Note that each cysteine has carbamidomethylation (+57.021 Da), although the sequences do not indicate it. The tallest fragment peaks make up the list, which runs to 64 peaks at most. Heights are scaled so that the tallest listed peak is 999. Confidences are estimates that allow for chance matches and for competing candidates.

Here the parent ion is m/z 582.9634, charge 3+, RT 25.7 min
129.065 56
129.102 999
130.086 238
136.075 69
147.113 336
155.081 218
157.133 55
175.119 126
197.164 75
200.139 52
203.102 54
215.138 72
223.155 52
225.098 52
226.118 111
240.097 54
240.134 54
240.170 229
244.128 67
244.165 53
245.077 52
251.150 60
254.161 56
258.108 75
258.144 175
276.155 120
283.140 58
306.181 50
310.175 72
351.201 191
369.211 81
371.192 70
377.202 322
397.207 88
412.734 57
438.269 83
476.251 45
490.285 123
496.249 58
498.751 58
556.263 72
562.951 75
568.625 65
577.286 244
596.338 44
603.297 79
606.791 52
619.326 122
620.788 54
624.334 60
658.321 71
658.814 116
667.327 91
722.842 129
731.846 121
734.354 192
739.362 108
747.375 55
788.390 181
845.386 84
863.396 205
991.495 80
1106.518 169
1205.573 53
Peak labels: 147.113 y1, 276.155 y2, 377.202 y3, 490.285 y4, 619.326 y5, 734.354 y6, 863.396 y7, 991.495 y8, 496.249 y8^2+, 1106.518 y9, 603.297 y10^2+, 667.327 y11^2+, 731.846 y12^2+, 788.390 y13^2+, 129.102 y1-18, 130.086 y1-17, 258.144 y2-18, 845.386 y7-18, 658.321 y11-18^2+, 658.814 y11-17^2+, 722.842 y12-18^2+, 397.207 b3-17, 624.334 b5-17, 739.362 b6-17, 498.751 b8-17^2+, 556.263 b9-17^2+, 620.788 b10-17^2+, 577.286 precursor-17^3+, 215.138 internal IT, 240.097 internal EQ-18, 244.128 internal DK, 245.077 internal ED, 258.108 internal EQ, 371.192 internal IEQ
Peptide call: [+43.0058]-KIEQVDKEDEITEK
P(correct): 0.99
Modifications: carbamylation on the N-terminus
Chemical formula: C73H123N19O30
Calculated mass: 1745.8683 Da
Protein: Nucleolar protein 58 (NOP58, Q9Y2X3)
Position in protein: 444-457
Organism: Homo sapiens
Stretches of unproven order: none

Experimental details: Material from Homo sapiens was analysed. Sample conditions: clinical group: histologically normal; time: fetal; material: testis; extract: basic reversed-phase peptide fractionation; method: basic reversed-phase fractionation, LTQ Orbitrap Elite; fraction: 14. Protein cleavage by trypsin. These are HCD spectra.